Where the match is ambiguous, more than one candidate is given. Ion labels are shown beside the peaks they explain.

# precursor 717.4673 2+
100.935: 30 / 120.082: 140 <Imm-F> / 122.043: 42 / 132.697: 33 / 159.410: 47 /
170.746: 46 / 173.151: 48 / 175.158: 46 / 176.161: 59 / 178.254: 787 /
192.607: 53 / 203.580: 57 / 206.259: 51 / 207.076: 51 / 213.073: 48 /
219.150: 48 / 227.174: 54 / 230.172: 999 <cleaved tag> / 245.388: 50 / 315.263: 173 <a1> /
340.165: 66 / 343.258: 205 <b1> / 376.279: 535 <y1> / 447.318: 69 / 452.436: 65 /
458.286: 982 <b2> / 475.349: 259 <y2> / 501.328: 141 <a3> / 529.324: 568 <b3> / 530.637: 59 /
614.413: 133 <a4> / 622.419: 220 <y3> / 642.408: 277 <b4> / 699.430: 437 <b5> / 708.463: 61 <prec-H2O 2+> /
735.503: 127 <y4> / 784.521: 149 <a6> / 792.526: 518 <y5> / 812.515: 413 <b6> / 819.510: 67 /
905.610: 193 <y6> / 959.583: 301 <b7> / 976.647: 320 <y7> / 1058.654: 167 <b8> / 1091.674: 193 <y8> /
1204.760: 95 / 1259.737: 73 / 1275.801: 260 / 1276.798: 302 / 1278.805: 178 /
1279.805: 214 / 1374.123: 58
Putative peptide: [TMT6plex]-LDAIGLFVK[TMT6plex]
Match confidence: 99%
Next best: none close
PTMs: a TMT 6/10/11-plex tag on the N-terminus and a TMT 6/10/11-plex tag on K9
Formula: C63[13C]8H118N12[15N]2O16
Intensity explained: 71%
Protein's organism: Desulfitobacterium hafniense
Measured neutral mass: 1432.920 Da
Order taken from the database: none

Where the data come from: Species of origin: Desulfitobacterium hafniense DCB-2. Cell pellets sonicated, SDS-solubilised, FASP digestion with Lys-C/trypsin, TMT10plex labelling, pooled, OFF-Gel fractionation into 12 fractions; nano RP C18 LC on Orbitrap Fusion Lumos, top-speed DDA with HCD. Sample conditions: strain: DCB-2; material: cells; extract: OFF-Gel peptide fraction; fraction: 07. Proteolysis: trypsin. Which instrument and fragmentation? Orbitrap Fusion Lumos and HCD.